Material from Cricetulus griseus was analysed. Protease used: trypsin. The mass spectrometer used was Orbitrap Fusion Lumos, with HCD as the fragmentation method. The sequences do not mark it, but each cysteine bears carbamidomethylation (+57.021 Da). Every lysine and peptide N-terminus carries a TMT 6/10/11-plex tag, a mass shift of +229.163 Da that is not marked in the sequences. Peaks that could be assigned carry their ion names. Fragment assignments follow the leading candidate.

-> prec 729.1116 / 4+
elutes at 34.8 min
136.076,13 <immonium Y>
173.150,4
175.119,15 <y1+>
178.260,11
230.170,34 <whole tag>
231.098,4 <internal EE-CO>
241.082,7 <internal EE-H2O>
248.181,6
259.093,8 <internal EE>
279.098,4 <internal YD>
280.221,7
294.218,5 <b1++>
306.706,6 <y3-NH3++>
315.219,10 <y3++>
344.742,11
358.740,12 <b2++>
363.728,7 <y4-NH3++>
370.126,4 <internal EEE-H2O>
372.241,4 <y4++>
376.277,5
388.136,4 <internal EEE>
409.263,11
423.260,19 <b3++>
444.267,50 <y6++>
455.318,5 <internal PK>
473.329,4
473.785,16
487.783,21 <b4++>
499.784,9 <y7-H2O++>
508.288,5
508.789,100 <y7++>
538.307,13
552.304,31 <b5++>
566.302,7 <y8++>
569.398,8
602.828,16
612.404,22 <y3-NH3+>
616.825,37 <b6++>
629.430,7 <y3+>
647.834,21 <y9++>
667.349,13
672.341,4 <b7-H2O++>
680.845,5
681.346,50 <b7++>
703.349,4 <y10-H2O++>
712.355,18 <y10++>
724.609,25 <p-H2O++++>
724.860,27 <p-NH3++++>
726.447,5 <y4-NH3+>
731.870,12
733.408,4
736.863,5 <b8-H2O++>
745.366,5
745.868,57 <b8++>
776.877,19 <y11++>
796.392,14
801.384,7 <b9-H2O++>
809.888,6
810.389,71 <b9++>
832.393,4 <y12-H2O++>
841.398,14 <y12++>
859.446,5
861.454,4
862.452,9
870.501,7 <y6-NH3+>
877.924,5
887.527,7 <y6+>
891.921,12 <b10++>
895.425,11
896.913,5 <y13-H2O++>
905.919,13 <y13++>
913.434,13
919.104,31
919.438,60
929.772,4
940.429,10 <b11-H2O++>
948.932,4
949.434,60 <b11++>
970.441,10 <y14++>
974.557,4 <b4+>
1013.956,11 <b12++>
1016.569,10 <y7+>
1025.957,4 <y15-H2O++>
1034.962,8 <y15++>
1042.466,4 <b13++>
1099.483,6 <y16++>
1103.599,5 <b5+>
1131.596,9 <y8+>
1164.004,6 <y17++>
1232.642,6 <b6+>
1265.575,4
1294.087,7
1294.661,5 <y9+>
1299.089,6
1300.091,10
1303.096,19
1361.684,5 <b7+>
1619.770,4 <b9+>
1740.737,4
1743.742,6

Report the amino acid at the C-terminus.
Arginine, R.

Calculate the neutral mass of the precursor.
Neutral mass: 2912.417 Da; formula: (m/z − 1.00728) × 4.

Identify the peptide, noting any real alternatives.
KEEEEEEEEYDEGSNPKR (high, 99%)

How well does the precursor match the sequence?
Referenced to the computed m/z of 729.1106, the error is +1.4 ppm.

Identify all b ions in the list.
b1, b2, b3, b4, b5, b6, b7, b8, b9, b10, b11, b12 and b13.

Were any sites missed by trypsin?
n = 2; after K1 and K17.